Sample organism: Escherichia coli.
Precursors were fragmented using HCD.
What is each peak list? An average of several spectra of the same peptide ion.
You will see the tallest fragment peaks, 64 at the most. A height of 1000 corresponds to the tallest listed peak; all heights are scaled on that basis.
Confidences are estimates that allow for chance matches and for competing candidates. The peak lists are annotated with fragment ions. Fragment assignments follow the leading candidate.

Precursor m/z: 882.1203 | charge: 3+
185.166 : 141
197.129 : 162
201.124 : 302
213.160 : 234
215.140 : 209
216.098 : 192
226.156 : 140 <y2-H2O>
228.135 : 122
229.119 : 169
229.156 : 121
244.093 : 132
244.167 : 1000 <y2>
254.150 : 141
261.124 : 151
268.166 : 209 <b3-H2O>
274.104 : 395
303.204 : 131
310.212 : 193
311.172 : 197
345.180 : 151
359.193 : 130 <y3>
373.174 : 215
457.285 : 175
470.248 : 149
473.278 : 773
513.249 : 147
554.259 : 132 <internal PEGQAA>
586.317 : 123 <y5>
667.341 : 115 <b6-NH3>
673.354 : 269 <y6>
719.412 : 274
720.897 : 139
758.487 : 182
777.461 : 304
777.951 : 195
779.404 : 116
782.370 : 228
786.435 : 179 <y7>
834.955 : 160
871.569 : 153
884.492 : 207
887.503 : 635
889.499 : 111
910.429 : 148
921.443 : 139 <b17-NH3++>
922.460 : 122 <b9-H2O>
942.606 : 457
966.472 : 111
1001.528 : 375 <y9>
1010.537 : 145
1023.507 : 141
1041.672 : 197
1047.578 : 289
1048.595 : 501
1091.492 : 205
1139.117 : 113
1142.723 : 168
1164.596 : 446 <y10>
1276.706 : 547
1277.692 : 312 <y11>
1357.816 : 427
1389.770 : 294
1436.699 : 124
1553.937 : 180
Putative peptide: ATLK(+43.99)PEGQAALDQLYSQLSNLDPK
Reliability: 90%
Modifications: carboxylation on K4; Formula: C115H186N30O41; Calculated monoisotopic mass: 2643.3392 Da; Explained intensity: 25%; Protein's organism: Escherichia coli; Order not fixed by the main ion series: A1-Q13, S16-Q17, N20-L21, P23-K24